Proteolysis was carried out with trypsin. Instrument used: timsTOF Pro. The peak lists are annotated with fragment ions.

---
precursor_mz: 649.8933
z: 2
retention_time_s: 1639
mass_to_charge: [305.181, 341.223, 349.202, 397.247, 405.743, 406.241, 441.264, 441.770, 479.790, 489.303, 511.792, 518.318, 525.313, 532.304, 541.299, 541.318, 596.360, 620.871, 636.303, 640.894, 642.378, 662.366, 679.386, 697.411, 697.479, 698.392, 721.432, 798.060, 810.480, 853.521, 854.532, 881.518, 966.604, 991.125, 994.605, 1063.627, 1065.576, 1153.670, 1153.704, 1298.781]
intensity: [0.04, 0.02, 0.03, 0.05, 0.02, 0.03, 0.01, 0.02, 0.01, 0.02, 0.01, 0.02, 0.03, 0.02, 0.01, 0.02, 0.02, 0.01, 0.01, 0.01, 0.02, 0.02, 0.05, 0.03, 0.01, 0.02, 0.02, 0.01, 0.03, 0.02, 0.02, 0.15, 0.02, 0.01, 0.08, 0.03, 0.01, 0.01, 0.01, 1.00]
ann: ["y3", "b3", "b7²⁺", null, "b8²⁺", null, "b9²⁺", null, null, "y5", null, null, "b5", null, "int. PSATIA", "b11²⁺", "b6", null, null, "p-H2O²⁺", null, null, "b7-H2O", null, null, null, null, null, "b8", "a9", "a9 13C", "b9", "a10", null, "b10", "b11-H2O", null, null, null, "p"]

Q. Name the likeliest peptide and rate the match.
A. RIAPSATIAISAK
Match confidence: 99%

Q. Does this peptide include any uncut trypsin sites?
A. Uncut after R1; total 1.

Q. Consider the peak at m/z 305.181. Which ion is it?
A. The ion y3 gives the peak at m/z 305.181; it corresponds to the last 3 residues (SAK), charge 1+.

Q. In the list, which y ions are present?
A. y3 and y5.

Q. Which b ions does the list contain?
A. b3, b5, b6, b7, b8, b9, b10 and b11.